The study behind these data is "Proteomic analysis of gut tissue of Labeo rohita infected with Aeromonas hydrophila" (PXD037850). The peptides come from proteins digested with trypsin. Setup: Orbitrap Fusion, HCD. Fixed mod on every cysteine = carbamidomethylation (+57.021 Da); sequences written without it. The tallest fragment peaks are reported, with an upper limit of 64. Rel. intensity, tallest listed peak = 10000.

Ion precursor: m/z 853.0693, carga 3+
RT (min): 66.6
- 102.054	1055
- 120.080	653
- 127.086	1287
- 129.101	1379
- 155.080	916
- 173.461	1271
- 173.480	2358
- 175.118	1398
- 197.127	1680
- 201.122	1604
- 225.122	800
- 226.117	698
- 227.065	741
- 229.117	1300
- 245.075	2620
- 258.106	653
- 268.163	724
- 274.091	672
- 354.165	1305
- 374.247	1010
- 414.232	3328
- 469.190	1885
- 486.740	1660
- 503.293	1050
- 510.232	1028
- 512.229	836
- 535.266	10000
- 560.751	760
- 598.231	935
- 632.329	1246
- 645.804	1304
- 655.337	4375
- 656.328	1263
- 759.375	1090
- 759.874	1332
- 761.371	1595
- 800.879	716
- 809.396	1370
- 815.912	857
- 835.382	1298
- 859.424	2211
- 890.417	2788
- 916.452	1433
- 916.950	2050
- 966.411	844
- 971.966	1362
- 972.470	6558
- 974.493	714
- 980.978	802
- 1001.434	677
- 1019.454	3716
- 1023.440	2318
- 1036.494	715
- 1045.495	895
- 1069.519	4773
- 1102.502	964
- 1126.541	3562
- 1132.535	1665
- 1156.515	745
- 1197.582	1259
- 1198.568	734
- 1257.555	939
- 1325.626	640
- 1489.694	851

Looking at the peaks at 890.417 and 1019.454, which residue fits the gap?
The match is glutamate (E): gap 129.037, residue mass 129.043.

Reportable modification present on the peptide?
Yes. The peptide carries the following: cyclisation to pyroglutamate on the N-terminus.

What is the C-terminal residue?
Arginine, written R.

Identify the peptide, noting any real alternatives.
[Gln->pyro-Glu]-QLEDEQNSLKEQLEEEEEAKR
Chance of being right: 99%

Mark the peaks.
ion	m/z
imm(E)	102.05
y1	175.12
a2	197.13
b2	225.12
b3	354.17
y3	374.25
b4	469.19
y4	503.29
y8^2	510.23
b5	598.23
y5	632.33
y12^2	759.38
y12^2 13C	759.87
y6	761.37
y13^2	815.91
y14^2	859.42
y7	890.42
y15^2	916.45
y15^2 13C	916.95
y16-NH3^2	971.97
y8-H2O	1001.43
y8	1019.45
b9-NH3	1023.44
y17-NH3^2	1036.49
y18^2	1102.50
y9	1132.54

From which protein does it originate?
Myosin-9 (ROHU_007239, A0A498MEV5), residues 836 to 856.

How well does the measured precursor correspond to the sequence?
Using the theoretical m/z of 853.0682, one obtains an error of +1.3 ppm.

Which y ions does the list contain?
y1, y3, y4, y5, y6, y7, y8, y9, y12, y13, y14, y15 and y18.